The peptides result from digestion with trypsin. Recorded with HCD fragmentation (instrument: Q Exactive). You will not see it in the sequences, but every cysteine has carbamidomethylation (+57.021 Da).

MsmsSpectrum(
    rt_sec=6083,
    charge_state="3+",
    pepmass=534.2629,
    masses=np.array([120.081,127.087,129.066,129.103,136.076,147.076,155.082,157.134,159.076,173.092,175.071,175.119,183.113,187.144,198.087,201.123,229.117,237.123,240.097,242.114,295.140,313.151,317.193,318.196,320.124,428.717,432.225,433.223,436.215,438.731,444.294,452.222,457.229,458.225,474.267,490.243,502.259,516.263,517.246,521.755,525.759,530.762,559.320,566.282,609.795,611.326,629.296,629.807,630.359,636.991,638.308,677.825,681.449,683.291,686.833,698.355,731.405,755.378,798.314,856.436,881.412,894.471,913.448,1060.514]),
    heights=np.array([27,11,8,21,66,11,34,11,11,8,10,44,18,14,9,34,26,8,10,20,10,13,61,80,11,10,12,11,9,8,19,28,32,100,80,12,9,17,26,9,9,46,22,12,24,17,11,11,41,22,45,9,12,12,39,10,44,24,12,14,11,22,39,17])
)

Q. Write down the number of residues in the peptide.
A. Number of residues: 16.

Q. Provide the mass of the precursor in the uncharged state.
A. The neutral mass is 1599.767 Da, from (m/z − 1.00728) × 3.

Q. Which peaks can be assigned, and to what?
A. 120.081 -> imm(F), 127.087 -> internal-PG-CO, 155.082 -> internal-PG, 159.076 -> internal-SA, 175.119 -> y1, 201.123 -> a2, 229.117 -> b2, 242.114 -> internal-PGS, 313.151 -> internal-PGSA, 428.717 -> y8++, 457.229 -> y9++, 458.225 -> y14+++, 474.267 -> y4, 521.755 -> y10-H2O++, 530.762 -> y10++, 566.282 -> y11++, 609.795 -> y12++, 611.326 -> y5, 629.296 -> y13-H2O++, 638.308 -> y13++, 677.825 -> y14-H2O++, 686.833 -> y14++, 698.355 -> y6, 755.378 -> y7, 913.448 -> y9, 1060.514 -> y10

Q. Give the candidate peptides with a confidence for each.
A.
1. IDPGSAFGTGSHPTTR - secure